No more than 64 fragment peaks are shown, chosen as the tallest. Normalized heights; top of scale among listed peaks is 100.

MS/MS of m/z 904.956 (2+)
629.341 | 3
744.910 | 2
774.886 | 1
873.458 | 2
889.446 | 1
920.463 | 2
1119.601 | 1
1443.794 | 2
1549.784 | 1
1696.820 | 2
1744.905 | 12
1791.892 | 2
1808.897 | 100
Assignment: IM[Oxidation]GGSLDAKGSFPWQAK
Estimated probability: 90%
Modified residues: oxidation on M2; Matched intensity: 82%; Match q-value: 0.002; Order not fixed by the main ion series: I1-D7, A8-K9, G10-F12, P13-K17
Marked peaks:
629.341 | 3 y5
744.910 | 2 unassigned
774.886 | 1 unassigned
873.458 | 2 unassigned
889.446 | 1 b9
920.463 | 2 y8
1119.601 | 1 y10
1443.794 | 2 unassigned
1549.784 | 1 unassigned
1696.820 | 2 unassigned
1744.905 | 12 unassigned
1791.892 | 2 unassigned
1808.897 | 100 precursor

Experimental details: Sample species: Sus scrofa domesticus. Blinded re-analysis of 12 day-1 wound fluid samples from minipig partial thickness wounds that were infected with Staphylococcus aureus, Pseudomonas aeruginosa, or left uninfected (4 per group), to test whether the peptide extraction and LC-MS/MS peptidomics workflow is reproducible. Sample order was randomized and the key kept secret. Sample details: material: wound fluid from dressing; time: 24 hours post infection (day 1); extract: endogenous peptides (30 kDa filtrate). Digested with trypsin. The instrument used was timsTOF HT.